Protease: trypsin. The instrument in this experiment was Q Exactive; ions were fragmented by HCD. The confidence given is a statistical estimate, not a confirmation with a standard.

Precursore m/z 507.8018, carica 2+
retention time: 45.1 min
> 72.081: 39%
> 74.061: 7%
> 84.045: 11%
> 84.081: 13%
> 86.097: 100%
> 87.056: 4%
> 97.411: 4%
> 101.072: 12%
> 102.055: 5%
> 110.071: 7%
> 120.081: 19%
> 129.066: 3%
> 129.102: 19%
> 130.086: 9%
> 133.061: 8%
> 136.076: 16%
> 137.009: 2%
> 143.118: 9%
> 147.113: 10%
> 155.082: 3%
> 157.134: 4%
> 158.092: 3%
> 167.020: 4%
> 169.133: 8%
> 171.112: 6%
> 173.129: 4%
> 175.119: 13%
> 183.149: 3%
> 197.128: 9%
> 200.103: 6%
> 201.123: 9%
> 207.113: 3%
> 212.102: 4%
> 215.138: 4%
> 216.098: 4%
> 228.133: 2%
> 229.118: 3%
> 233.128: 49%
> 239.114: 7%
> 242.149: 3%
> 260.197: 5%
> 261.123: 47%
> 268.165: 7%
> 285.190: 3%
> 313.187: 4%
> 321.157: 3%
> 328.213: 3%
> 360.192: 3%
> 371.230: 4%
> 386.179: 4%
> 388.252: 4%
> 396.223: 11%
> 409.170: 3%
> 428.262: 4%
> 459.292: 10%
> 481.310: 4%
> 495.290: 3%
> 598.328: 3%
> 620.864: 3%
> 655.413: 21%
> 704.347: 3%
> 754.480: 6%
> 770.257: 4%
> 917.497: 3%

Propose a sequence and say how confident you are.
PYVPVAQLK
Assignment confidence: 0.99

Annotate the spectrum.
Imm-L/I at 86.097, a2 at 233.128, b2 at 261.123, Imm-V at 72.081, y6 at 655.413, y1-H2O at 129.102, Imm-Y at 136.076, Imm-K-NH3 at 84.081, Imm-Q at 101.072, Imm-Q-NH3 at 84.045, int(PVAQ) at 396.223, y1 at 147.113, y4 at 459.292, int(VP) at 197.128, int(VA-CO) at 143.118, y1-NH3 at 130.086, int(VP-CO) at 169.133, int(PVA) at 268.165, int(AQ) at 200.103, y7 at 754.480, int(VA) at 171.112, y2 at 260.197, y3-NH3 at 371.230, int(AQL) at 313.187, y3 at 388.252, b3 at 360.192, y6(2+) at 328.213, int(QL) at 242.149

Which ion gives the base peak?
That's Imm-L/I at m/z 86.097, in other words the immonium ion of leucine or isoleucine.

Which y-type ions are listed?
y1, y2, y3, y4, y6 and y7.

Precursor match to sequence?
The theoretical m/z is 507.8028, which gives an error of -1.9 ppm.